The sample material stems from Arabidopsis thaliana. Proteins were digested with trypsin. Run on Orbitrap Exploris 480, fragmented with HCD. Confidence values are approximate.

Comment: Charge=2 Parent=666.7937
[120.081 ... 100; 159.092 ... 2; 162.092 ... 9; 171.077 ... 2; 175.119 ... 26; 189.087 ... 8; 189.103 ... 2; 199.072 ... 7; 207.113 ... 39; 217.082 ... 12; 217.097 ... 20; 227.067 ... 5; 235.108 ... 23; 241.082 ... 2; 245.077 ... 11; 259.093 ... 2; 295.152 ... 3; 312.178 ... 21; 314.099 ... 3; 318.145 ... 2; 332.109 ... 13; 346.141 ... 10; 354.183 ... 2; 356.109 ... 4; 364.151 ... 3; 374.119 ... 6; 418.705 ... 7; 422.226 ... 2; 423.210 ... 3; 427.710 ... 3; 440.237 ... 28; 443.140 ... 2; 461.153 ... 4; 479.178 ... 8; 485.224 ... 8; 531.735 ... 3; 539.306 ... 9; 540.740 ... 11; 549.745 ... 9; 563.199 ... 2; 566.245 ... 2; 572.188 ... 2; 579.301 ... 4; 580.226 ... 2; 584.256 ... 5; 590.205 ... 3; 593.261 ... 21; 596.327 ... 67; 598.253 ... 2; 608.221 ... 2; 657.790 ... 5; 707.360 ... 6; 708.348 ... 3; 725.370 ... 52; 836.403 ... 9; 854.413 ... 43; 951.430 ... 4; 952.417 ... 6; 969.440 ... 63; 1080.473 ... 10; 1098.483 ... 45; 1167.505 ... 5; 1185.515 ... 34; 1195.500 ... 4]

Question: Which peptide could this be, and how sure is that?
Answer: FSEDEEGVQHR
Probability: 99%
Close rivals: none found

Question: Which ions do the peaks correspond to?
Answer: 120.081 (Imm-F) | 596.327 (y5) | 969.440 (y8) | 725.370 (y6) | 1098.483 (y9) | 854.413 (y7) | 207.113 (a2) | 1185.515 (y10) | 440.237 (y3) | 175.119 (y1) | 235.108 (b2) | 312.178 (y2) | 593.261 (y10^2+) | 217.097 (b2-H2O) | 332.109 (internal-SED) | 217.082 (internal-SE) | 540.740 (y9-H2O^2+) | 245.077 (internal-ED) | 1080.473 (y9-H2O) | 346.141 (b3-H2O) | 539.306 (y4) | 836.403 (y7-H2O) | 549.745 (y9^2+) | 479.178 (b4) | 485.224 (y8^2+) | 189.087 (internal-SE-CO) | 199.072 (internal-SE-H2O) | 418.705 (y7-H2O^2+) | 374.119 (internal-EDE) | 952.417 (y8-NH3) | 707.360 (y6-H2O) | 1167.505 (y10-H2O) | 584.256 (y10-H2O^2+) | 227.067 (internal-ED-H2O) | 657.790 (precursor-H2O^2+) | 461.153 (internal-SEDE) | 579.301 (y5-NH3) | 356.109 (internal-EDE-H2O) | 951.430 (y8-H2O) | 708.348 (y6-NH3) | 590.205 (b5-H2O) | 427.710 (y7^2+) | 423.210 (y3-NH3) | 295.152 (y2-NH3) | 314.099 (internal-SED-H2O) | 364.151 (b3) | 259.093 (internal-EE) | 608.221 (b5) | 422.226 (y3-H2O) | 241.082 (internal-EE-H2O) | 354.183 (y6-H2O^2+) | 580.226 (a5)